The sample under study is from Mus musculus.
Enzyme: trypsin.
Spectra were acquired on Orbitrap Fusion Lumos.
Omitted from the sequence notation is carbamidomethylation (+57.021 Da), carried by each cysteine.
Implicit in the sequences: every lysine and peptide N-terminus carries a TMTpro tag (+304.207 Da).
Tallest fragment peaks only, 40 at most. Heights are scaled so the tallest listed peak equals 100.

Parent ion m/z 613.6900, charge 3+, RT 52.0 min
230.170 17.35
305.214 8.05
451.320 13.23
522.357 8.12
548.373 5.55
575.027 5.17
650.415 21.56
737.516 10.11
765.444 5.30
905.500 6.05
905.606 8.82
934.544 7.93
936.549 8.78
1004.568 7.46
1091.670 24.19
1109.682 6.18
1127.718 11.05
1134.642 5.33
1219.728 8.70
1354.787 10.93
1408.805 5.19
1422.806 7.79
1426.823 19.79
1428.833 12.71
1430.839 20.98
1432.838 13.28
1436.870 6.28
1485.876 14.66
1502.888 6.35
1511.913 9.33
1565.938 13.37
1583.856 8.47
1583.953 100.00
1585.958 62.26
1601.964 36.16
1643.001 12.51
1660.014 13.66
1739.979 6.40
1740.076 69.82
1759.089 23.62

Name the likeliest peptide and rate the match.
KVS[Phospho]ADGAAK
How sure: almost certain

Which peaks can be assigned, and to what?
451.32 is y1 +K; 522.36 is y2 +A; 650.42 is y4 +GA; 765.44 is y5 +D; 737.52 is b1 +K; 905.50 is y7-98; 1004.57 is y8-98; 905.61 is b3-98; 1091.67 is b5-98; 1219.73 is b7-98; 305.21 is whole tag

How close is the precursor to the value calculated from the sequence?
With a calculated m/z of 613.6901, the error comes to -0.2 ppm.

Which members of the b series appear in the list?
b1.

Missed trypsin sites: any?
The enzyme failed to cut after K1, giving a count of 1.